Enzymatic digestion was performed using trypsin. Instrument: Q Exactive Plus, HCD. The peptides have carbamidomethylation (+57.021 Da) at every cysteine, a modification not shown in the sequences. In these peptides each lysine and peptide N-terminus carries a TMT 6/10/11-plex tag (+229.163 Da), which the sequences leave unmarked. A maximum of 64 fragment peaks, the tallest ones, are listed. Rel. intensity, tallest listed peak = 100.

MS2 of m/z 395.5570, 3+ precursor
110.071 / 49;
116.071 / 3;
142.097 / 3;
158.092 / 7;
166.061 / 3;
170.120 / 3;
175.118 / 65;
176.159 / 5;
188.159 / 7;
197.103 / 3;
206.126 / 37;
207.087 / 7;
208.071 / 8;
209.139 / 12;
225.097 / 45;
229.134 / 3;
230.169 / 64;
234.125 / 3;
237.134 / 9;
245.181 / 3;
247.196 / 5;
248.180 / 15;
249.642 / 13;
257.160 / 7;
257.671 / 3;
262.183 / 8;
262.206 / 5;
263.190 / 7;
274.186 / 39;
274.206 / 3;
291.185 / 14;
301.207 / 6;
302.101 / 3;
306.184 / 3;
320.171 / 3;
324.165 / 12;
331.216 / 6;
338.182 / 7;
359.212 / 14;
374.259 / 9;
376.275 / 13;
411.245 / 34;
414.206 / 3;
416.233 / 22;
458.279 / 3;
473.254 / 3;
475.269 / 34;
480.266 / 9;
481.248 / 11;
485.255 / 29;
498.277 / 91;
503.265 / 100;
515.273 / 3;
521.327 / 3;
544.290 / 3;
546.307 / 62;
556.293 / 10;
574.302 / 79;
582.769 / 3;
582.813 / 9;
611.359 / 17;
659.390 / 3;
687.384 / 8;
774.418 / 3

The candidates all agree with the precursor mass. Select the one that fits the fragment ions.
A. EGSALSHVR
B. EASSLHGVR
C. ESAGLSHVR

Select A (EGSALSHVR). Count the b and y ions that match: 14 for A, 4 for B and 12 for C.

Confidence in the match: 99%
Interpreted peaks: 110.071 = imm(H); 158.092 = y1-NH3; 175.118 = y1; 197.103 = SH-CO internal; 206.126 = y3^2; 207.087 = SH-H2O internal; 209.139 = HV-CO internal; 225.097 = SH internal; 230.169 = intact tag; 237.134 = HV internal; 249.642 = y4^2; 257.160 = y2-NH3; 274.186 = y2; 306.184 = y5^2; 320.171 = LSH-H2O internal; 324.165 = SHV internal; 331.216 = a1; 338.182 = LSH internal; 359.212 = b1; 411.245 = y3; 416.233 = b2; 475.269 = a3; 480.266 = y4-H2O; 481.248 = y4-NH3; 485.255 = b3-H2O; 498.277 = y4; 503.265 = b3; 546.307 = a4; 556.293 = b4-H2O; 574.302 = b4; 611.359 = y5; 659.390 = a5; 687.384 = b5; 774.418 = b6